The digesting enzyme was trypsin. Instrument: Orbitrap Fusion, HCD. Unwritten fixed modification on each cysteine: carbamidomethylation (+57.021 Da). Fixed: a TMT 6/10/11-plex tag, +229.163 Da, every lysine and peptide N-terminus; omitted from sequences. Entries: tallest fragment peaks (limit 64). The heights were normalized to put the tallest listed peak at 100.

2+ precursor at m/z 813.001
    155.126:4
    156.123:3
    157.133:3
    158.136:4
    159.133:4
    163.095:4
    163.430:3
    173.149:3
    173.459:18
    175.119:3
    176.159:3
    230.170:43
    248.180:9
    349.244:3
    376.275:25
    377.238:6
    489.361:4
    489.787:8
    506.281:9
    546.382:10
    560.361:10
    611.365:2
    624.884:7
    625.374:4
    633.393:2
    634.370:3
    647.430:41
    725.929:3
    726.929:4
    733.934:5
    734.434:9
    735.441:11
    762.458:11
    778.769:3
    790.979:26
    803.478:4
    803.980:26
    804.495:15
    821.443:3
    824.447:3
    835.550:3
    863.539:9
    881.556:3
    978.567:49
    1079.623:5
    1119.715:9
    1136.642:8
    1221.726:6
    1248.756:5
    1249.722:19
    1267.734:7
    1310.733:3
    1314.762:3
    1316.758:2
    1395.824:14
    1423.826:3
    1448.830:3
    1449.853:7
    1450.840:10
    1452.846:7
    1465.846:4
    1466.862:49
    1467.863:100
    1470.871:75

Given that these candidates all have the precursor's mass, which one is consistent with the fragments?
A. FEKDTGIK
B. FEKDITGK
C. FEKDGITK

FEKDTGIK, option A. b and y ion matches: 17 for A, 14 for B and 14 for C.

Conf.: confident, 99%
Fragment assignments: 230.170 (intact tag) | 349.244 (a1+) | 376.275 (y1+) | 377.238 (b1+) | 489.361 (y2+) | 489.787 (b4++) | 506.281 (b2+) | 546.382 (y3+) | 560.361 (y6++) | 624.884 (y7++) | 647.430 (y4+) | 762.458 (y5+) | 835.550 (a3+) | 863.539 (b3+) | 978.567 (b4+) | 1079.623 (b5+) | 1119.715 (y6+) | 1136.642 (b6+) | 1221.726 (a7+) | 1248.756 (y7+) | 1249.722 (b7+)